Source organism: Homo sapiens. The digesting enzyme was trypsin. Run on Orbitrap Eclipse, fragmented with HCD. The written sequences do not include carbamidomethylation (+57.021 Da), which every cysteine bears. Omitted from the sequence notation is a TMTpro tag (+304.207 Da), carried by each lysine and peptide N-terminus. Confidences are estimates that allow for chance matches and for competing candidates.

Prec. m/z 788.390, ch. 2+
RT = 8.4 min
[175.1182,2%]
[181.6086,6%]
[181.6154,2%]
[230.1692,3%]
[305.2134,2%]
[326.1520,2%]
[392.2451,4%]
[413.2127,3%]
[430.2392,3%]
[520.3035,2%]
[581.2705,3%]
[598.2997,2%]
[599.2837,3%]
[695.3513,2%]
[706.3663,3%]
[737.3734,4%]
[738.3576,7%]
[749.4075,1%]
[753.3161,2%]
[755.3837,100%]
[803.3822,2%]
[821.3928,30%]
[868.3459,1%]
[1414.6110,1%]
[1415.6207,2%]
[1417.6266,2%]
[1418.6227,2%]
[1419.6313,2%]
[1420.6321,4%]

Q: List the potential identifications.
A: SGAGEDPPMPASR
Reliability: near certain, 99%

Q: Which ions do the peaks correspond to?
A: 175.1182 y1, 430.2392 y4, 755.3837 y7, 392.2451 b1, 520.3035 b3, 706.3663 b5, 821.3928 b6, 413.2127 y4-17, 737.3734 y7-18, 738.3576 y7-17, 803.3822 b6-18, 326.1520 internal PPM, 581.2705 internal PPMPAS, 305.2134 intact tag

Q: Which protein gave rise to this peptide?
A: Transforming acidic coiled-coil-containing protein 3 (TACC3, Q9Y6A5), residues 388 to 400.

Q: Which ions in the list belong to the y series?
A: y1, y4 and y7.

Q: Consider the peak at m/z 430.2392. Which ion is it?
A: m/z 430.2392 is y4: the last 4 residues (PASR), charge 1+.